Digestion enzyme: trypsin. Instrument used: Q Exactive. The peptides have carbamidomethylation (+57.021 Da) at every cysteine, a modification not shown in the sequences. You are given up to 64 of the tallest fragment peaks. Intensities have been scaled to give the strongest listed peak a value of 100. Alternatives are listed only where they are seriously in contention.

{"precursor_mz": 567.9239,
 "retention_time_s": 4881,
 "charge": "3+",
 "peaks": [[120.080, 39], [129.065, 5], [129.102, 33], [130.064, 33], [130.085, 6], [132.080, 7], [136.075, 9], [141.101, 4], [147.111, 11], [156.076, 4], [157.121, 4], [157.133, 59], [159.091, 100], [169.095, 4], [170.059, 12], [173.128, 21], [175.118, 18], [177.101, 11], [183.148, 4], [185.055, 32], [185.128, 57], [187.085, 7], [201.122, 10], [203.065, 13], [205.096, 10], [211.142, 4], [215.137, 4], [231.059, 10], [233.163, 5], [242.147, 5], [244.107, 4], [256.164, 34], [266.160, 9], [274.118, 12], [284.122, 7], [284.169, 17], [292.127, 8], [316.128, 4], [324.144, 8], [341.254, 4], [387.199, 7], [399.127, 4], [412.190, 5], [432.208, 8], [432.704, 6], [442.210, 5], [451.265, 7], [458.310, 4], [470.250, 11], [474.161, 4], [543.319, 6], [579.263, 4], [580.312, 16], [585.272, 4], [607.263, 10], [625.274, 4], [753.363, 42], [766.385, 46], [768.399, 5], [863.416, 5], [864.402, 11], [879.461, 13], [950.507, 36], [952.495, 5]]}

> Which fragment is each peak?
120.080 -> imm. F, 129.102 -> y1-H2O, 130.085 -> y1-NH3, 147.111 -> y1, 159.091 -> imm. W, 203.065 -> a2, 231.059 -> b2, 266.160 -> y2-H2O, 274.118 -> internal GFS-H2O, 284.122 -> internal PAD, 284.169 -> y2, 292.127 -> internal GFS, 399.127 -> b3-H2O, 432.208 -> y7-H2O++, 432.704 -> y7-NH3++, 470.250 -> y3, 474.161 -> b4, 585.272 -> y4, 753.363 -> y6, 863.416 -> y7-H2O

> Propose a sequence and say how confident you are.
DDWGFSIQPADWHK, 0.99
Probable second peptide in the scan: ALALWELYR/2 at m/z 567.82, with 175.118 -> y1, 185.128 -> b2, 256.164 -> b3, 451.265 -> y3, 766.385 -> y5, 879.461 -> y6, 950.507 -> y7